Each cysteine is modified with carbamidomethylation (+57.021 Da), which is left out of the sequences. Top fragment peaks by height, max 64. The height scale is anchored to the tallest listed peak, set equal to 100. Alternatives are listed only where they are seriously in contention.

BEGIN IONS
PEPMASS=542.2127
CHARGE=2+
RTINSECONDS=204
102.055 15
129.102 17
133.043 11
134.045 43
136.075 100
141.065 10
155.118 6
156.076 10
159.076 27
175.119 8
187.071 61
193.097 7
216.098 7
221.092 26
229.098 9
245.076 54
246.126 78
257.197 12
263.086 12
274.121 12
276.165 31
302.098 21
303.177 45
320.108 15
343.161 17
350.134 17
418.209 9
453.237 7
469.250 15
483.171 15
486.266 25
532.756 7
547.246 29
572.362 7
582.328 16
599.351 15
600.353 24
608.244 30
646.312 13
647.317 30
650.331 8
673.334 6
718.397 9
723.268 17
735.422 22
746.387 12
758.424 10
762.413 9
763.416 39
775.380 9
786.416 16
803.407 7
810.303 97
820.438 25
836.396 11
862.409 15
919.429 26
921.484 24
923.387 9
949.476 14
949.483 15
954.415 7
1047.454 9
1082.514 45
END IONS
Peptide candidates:
1. CLSDGCDTR (0.99)
Chemical formula: C39H66N14O18S2
Mass error: -1.1 ppm
Cleavages seen: 6 of 8
Neutral mass: 1082.411 Da
Order not shown by the fragments: G5-D7
Explained peaks: 133.043 (a1); 175.119 (y1); 246.126 (a2); 274.121 (b2); 276.165 (y2); 608.244 (y5); 723.268 (y6); 810.303 (y7); 923.387 (y8)
Probable co-eluting peptide: KKNDIYGED, charge 2, m/z 541.26; its peaks: 134.045 (y1); 257.197 (b2); 263.086 (y2); 320.108 (y3); 483.171 (y4); 486.266 (b4); 599.351 (b5); 762.413 (b6)

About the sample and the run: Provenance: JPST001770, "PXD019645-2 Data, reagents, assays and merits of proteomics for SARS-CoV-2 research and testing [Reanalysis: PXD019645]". Enzyme used for proteolysis: trypsin. Run on Orbitrap Fusion Lumos.